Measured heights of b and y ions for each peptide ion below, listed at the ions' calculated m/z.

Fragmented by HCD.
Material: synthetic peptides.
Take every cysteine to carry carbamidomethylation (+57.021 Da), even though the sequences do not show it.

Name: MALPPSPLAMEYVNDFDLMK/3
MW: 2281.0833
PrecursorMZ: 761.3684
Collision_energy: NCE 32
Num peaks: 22
147.113 21 y1
203.085 95 b2
278.153 26 y2
316.169 31 b3
391.237 20 y3
413.222 5 b4
506.264 17 y4
597.307 3 b6
653.333 33 y5
694.359 14 b7
768.360 28 y6
882.403 100 y7
981.471 41 y8
983.968 23 y17(2+)
1009.521 4 b10
1040.510 3 y18(2+)
1138.563 15 b11
1144.534 31 y9
1273.577 11 y10
1301.627 7 b12
1404.617 7 y11
1475.655 6 y12

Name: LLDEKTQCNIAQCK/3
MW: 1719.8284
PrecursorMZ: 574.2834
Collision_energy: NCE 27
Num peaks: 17
147.113 2 y1
227.175 14 b2
307.143 8 y2
342.202 2 b3
435.202 3 y3
506.239 17 y4
551.763 1 b9(2+)
619.323 5 y5
625.803 8 y10(2+)
690.324 15 y11(2+)
733.366 4 y6
747.837 100 y12(2+)
804.379 29 y13(2+)
893.397 5 y7
1021.455 3 y8
1102.520 2 b9
1122.503 6 y9

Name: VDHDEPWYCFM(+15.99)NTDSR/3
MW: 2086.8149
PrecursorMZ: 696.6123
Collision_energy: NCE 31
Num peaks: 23
175.119 12 y1
262.151 99 y2
347.146 6 b6(2+)
352.162 16 b3
377.178 21 y3
440.185 17 b7(2+)
443.690 15 y7(2+)
467.188 31 b4
478.226 22 y4
521.717 5 b8(2+)
523.705 15 y8(2+)
592.269 84 y5
596.231 100 b5
601.732 7 b9(2+)
693.284 36 b6
739.304 65 y6
746.803 5 y11(2+)
879.363 92 b7
886.372 72 y7
1042.427 46 b8
1046.403 62 y8
1202.457 12 b9
1209.466 15 y9

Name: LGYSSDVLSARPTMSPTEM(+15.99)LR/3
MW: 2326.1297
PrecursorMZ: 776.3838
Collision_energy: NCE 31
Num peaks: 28
171.113 32 b2
175.119 24 y1
288.203 6 y2
334.176 18 b3
381.694 4 y6(2+)
421.208 8 b4
435.238 6 y3
541.254 3 y9(2+)
589.781 3 y10(2+)
623.267 6 b6
665.329 3 y5
667.831 6 y11(2+)
703.350 15 y12(2+)
722.336 3 b7
746.866 61 y13(2+)
762.381 11 y6
803.408 82 y14(2+)
835.420 3 b8
849.413 4 y7
852.942 59 y15(2+)
910.456 42 y16(2+)
953.972 66 y17(2+)
980.454 8 y8
997.488 100 y18(2+)
1077.016 14 b20(2+)
1079.019 20 y19(2+)
1107.530 56 y20(2+)
1178.554 14 y10

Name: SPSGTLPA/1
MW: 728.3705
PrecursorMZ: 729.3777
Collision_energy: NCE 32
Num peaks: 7
185.092 30 b2
187.108 100 y2
272.124 9 b3
300.192 25 y3
329.146 15 b4
430.193 92 b5
543.277 96 b6